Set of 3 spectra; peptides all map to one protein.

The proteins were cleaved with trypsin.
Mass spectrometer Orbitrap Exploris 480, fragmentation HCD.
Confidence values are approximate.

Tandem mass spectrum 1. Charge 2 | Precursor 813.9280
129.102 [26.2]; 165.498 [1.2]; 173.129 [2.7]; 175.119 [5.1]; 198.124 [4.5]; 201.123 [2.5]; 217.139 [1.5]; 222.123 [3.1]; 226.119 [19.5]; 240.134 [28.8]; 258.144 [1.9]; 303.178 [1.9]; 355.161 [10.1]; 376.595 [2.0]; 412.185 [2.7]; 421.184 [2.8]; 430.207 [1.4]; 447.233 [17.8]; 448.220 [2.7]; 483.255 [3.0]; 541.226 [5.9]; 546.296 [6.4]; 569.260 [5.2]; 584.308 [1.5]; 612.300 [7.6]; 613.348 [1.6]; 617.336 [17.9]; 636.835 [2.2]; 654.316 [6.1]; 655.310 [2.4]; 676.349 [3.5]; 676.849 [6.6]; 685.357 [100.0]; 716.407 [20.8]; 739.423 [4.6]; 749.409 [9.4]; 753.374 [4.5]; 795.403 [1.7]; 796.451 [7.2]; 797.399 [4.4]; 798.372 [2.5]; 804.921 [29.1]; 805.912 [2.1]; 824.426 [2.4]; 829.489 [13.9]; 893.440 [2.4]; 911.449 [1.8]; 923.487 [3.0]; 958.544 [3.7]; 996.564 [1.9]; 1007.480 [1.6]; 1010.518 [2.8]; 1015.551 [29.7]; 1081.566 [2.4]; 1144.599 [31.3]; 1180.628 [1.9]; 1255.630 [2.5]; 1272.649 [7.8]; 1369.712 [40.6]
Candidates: {"EKPQEGEIVAVGSGAR": "99%"}
Peak assignments: y1 175.119 | y3 303.178 | y5 447.233 | y6 546.296 | y7 617.336 | y8 716.407 | y9 829.489 | y10 958.544 | y11 1015.551 | y12 1144.599 | y13 1272.649 | y13++ 636.835 | y14 1369.712 | y14++ 685.357 | y15++ 749.409 | b2 258.144 | b4 483.255 | b5 612.300 | b7 798.372 | b8 911.449 | b9 1010.518 | b10 1081.566 | b11 1180.628 | y5-NH3 430.207 | y13-NH3 1255.630 | y14-H2O++ 676.349 | y14-NH3++ 676.849 | b2-H2O 240.134 | b8-H2O 893.440 | b13-NH3++ 654.316 | a5 584.308 | prec-H2O++ 804.921 | int(PQ-CO) 198.124 | int(PQ) 226.119 | int(PQE) 355.161 | int(PQEG) 412.185 | int(PQEGE) 541.226

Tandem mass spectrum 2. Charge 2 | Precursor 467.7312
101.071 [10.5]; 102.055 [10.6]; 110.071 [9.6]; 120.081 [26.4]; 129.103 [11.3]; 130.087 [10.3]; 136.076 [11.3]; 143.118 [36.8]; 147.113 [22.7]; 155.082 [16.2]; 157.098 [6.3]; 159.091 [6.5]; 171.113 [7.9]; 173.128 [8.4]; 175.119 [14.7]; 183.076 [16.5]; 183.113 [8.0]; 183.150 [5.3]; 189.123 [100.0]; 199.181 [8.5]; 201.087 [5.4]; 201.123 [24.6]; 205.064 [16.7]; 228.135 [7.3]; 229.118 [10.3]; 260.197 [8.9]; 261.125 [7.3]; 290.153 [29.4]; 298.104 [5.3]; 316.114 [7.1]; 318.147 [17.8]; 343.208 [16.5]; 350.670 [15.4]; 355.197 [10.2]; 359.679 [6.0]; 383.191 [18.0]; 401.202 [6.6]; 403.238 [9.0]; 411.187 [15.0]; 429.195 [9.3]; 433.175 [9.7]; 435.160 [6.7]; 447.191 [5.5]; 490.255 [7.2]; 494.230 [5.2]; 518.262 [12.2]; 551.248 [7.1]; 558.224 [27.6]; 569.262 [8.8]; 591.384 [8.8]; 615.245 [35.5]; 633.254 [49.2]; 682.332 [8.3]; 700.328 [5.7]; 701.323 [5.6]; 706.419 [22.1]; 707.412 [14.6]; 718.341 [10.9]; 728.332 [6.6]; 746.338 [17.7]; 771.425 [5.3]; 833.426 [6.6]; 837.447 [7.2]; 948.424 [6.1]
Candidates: {"EADIM[Oxidation]GIIG": "99%"}
Peak assignments: y2 189.123 | b2 201.087 | b3 316.114 | b4 429.195 | b6 633.254 | b7 746.338 | y2-H2O 171.113 | b2-H2O 183.076 | b3-H2O 298.104 | b4-H2O 411.187 | b5-H2O 558.224 | b6-H2O 615.245 | b7-H2O 728.332 | a1 102.055 | a4 401.202 | a7 718.341 | int(IM[Oxidation]G) 318.147 | int(DIM[Oxidation]G) 433.175 | int(ADIM[Oxidation]) 447.191

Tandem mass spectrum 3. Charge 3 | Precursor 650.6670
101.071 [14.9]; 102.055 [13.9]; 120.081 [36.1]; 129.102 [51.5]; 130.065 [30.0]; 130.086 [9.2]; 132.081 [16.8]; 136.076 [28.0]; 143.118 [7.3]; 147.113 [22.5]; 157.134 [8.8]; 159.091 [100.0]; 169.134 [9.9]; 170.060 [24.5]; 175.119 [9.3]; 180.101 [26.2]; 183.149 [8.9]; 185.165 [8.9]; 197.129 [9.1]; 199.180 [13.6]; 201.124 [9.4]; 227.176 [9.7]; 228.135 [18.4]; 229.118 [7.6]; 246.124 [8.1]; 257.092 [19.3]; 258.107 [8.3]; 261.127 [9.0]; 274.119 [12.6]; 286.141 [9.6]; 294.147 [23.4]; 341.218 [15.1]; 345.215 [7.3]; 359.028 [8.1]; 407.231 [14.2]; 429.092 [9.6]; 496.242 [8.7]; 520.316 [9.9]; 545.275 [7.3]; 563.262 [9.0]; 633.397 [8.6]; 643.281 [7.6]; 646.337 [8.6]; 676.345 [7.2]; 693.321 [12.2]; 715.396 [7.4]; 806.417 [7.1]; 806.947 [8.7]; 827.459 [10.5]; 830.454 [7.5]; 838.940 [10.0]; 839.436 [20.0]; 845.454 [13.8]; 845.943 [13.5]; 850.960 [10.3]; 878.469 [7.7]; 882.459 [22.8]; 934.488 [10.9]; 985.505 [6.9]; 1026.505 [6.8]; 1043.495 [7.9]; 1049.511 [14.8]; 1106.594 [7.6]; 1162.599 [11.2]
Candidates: {"WSGTEVKIDGEDLLIM[Oxidation]K": "99%"}
Peak assignments: y1 147.113 | y2 294.147 | y3 407.231 | y4 520.316 | y5 633.397 | y8 934.488 | y9 1049.511 | y10 1162.599 | y15++ 838.940 | y16++ 882.459 | b2 274.119 | y1-H2O 129.102 | y1-NH3 130.086 | a2 246.124 | int(IDG) 286.141 | imm E 102.055 | imm W 159.091 | y15++ isotope 839.436

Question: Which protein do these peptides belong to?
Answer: Co-chaperonin GroES (groES, B5ZRD7, Rhizobium leguminosarum).

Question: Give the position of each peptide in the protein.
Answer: EKPQEGEIVAVGSGAR (36-51), WSGTEVKIDGEDLLIMK (73-89), EADIMGIIG (90-98).

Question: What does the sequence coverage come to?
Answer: The protein has 98 residues and they cover 42 of them (43%).